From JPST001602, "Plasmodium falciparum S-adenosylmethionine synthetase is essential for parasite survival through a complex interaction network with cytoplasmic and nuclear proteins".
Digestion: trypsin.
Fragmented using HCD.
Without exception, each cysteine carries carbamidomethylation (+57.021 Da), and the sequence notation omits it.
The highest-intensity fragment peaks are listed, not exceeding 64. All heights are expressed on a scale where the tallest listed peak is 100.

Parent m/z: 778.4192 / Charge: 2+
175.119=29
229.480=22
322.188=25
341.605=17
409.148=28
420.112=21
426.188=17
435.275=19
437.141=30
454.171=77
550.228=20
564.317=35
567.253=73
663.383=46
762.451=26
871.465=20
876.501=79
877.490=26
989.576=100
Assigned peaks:
175.12  y1
322.19  y2
435.28  y3
564.32  y4
663.38  y5
762.45  y6
876.50  y7
989.58  y8
454.17  b4
567.25  b5
437.14  b4-NH3
550.23  b5-NH3
What it could be:
#1 (-17.03)-QNNNLLNVVEIFR | confident
Mods: cyclisation to pyroglutamate on the N-terminus
Molecular formula: C69H110N20O21
Measured neutral mass: 1554.824 Da
Residues whose order the peaks leave open: Q1-N4